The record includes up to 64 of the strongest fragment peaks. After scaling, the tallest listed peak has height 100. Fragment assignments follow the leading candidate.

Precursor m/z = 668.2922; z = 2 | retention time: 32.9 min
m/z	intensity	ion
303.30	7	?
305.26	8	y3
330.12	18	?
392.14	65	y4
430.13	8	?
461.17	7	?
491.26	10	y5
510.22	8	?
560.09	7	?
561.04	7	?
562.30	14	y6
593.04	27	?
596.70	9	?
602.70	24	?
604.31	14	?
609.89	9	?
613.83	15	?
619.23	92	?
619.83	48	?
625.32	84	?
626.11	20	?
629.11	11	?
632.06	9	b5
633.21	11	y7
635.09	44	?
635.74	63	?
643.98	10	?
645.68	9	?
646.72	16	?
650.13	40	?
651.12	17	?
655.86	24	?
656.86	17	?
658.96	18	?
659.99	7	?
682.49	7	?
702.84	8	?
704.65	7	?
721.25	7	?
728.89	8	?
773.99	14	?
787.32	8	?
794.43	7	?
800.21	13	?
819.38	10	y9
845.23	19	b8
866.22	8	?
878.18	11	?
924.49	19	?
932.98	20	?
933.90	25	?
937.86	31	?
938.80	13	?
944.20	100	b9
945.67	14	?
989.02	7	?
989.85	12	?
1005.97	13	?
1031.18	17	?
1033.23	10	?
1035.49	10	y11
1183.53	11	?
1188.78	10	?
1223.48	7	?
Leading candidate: [+43.0058]-PC[+57.0215]SEDAAAVSASK
Confidence in the match: very likely
Runners-up: nothing close
Mods: carbamylation on the N-terminus and carbamidomethylation on C2; Chemical formula: C52H86N16O23S; Calculated mass: 1334.5772 Da; Cleavages seen: 8 of 12; Source protein: Deoxyuridine 5'-triphosphate nucleotidohydrolase (Dut, Q9CQ43); Position in protein: 2-14; Protein's organism: Mus musculus

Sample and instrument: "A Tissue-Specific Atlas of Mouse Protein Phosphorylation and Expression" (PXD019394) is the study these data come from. Taxonomy: Mus musculus. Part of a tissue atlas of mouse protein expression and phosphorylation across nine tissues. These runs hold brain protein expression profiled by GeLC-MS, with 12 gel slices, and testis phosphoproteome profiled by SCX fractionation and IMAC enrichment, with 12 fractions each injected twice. Sample details: run type: fraction series; material: testis; extract: phosphopeptides, SCX-IMAC enrichment; fraction: 3. The peptides result from digestion with trypsin. Precursors were fragmented using CID; instrument: LTQ Orbitrap. The fragment scans are low resolution (about ±0.5 m/z).